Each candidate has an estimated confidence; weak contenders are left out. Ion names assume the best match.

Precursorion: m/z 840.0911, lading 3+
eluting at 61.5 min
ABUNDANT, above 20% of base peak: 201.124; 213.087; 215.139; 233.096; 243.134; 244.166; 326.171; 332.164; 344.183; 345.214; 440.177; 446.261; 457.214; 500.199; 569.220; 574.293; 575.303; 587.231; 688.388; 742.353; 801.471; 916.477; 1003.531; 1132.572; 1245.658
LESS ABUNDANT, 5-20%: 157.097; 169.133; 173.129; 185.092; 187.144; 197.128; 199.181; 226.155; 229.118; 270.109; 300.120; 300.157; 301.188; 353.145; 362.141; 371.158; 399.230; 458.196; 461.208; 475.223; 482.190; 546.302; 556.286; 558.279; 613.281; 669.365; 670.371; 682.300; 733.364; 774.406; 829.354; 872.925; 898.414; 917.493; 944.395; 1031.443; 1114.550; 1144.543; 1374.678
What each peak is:
  157.097 y3-H2O++
  173.129 int. IS-CO
  185.092 int. SP
  201.124 int. IS
  213.087 int. PD
  215.139 a2+
  226.155 y2-H2O+
  233.096 int. TM
  243.134 b2+
  244.166 y2+
  270.109 int. PDG
  300.120 int. SPD
  326.171 b3-H2O+
  332.164 int. TMV
  344.183 b3+
  371.158 int. PDGT
  457.214 b4-H2O+
  461.208 int. ETMV
  475.223 b4+
  500.199 int. PDGTE
  556.286 b5-H2O+
  558.279 y10-NH3++
  574.293 b5+
  613.281 int. PDGTEL
  669.365 b6-H2O+
  774.406 b7+
  872.925 y16++
  1003.531 y9+
  1114.550 y10-H2O+
  1132.572 y10+
  1144.543 b11+
  1245.658 y11+
Rank 1: LETMVISPDGTELESEIIETSPK
Confidence: 0.90
PTMs: none
Chemical formula: C108H180N24O42S
Calculated mass: 2517.2408 Da
Matched intensity: 61%
Bonds covered: 10 of 22
Neutral mass: 2517.251 Da
Peptide ends: one end was not made by the enzyme
Order not shown by the fragments: L1-E2, I6-S7, P8-T11, S15-S21, P22-K23

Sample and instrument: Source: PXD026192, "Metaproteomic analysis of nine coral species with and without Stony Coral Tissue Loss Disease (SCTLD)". For digestion, trypsin was used. MS used: Orbitrap Fusion Lumos.